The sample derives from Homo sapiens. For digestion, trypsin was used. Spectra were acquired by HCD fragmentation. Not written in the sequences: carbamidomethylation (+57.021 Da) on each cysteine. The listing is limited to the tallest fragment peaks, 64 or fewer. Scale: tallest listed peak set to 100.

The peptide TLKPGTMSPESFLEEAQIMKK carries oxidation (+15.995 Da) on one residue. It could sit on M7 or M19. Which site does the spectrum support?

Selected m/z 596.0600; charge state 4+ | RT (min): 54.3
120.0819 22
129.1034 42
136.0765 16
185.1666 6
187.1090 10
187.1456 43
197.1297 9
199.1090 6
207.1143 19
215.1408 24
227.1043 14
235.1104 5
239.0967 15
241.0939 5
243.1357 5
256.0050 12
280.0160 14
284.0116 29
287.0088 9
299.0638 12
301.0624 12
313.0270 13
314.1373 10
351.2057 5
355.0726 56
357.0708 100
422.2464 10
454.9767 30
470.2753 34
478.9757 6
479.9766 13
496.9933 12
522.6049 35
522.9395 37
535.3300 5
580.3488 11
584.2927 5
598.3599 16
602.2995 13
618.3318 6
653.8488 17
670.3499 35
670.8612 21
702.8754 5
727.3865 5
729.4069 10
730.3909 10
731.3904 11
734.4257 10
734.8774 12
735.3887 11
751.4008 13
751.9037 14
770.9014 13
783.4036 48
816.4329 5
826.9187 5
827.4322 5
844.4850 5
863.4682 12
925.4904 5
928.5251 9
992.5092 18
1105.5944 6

Ion evidence (y(13) 3+ at 522.6049, y(11) 2+ at 670.3499 and y(13) 2+ at 783.4036) fits M19, not M7. The site is M19: TLKPGTMSPESFLEEAQIM[Oxidation]KK.

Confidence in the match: very likely
Ion assignments: y(13) 2+ = 783.40, a(2) = 187.15, y(1)-H2O = 129.10, y(13) 3+ iso1 = 522.94, y(11) 2+ = 670.35, y(13) 3+ = 522.60, b(2) = 215.14, imm(F) = 120.08, y(8) = 992.51, b(6) = 598.36, y(13)-CH4SO 2+ iso1 = 751.90, y(13)-CH4SO 2+ = 751.40, y(12) 2+ = 734.88, y(7) = 863.47, b(6)-H2O = 580.35, int(SPE) = 314.14, y(3) = 422.25, y(6) = 734.43, b(7) = 729.41, b(2)-H2O = 197.13, y(9) = 1105.59, y(10)-NH3 2+ = 618.33, y(12)-CH4SO 2+ = 702.88, y(14) 2+ = 826.92, y(4) = 535.33, b(8) = 816.43